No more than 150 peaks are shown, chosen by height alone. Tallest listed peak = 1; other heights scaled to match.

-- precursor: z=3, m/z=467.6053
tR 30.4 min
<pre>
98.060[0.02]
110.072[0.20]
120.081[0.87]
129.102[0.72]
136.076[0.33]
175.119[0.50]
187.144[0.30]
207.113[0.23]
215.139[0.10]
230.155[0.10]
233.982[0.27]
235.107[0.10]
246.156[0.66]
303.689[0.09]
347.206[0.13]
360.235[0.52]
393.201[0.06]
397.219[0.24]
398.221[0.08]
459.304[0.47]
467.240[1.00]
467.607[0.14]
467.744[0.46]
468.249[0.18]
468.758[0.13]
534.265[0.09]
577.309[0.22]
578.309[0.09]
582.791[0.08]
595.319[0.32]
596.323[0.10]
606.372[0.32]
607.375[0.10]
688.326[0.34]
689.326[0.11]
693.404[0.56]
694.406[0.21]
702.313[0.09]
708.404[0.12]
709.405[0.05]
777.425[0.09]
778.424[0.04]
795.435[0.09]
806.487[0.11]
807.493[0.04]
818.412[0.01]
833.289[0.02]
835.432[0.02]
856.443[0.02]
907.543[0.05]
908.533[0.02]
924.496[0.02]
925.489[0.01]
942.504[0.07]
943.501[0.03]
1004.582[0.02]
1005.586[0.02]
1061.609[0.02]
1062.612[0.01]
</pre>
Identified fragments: 175.119 -> y_1, 360.235 -> y_3, 459.304 -> y_4, 230.155 -> y_4++, 606.372 -> y_5, 303.689 -> y_5++, 693.404 -> y_6, 347.206 -> y_6++, 806.487 -> y_7, 907.543 -> y_8, 1004.582 -> y_9, 1061.609 -> y_10, 397.219 -> b_5, 595.319 -> b_7, 708.404 -> b_8, 795.435 -> b_9, 942.504 -> b_10, 577.309 -> b_7-H2O, 777.425 -> b_9-H2O, 924.496 -> b_10-H2O, 467.607 -> p+++, 187.144 -> internal TL-CO, 207.113 -> internal SF-CO, 215.139 -> internal TL, 235.107 -> internal SF, 120.081 -> immonium F, 398.221 -> b_5 isotope, 578.309 -> b_7-H2O isotope, 596.323 -> b_7 isotope, 607.375 -> y_5 isotope, 694.406 -> y_6 isotope, 709.405 -> b_8 isotope, 778.424 -> b_9-H2O isotope, 807.493 -> y_7 isotope, 943.501 -> b_10 isotope, 1005.586 -> y_9 isotope, 1062.612 -> y_10 isotope
Possible peptides:
#1 KGGPGPTLSFVGKR (99%)
PTMs: none; Chemical formula: C63H105N19O17; Error: +0.3 ppm; Explained intensity: 58%; Protein: Telomerase RNA component interacting RNase (Trir, Q9D735); Organism: Mus musculus

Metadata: The sample analysed here came from Mus musculus. Conditions of this sample: material: nuclear extract; extract: GFP-trap immunoprecipitate. Proteins were proteolysed with trypsin. Recorded with HCD fragmentation (instrument: Q Exactive HF-X).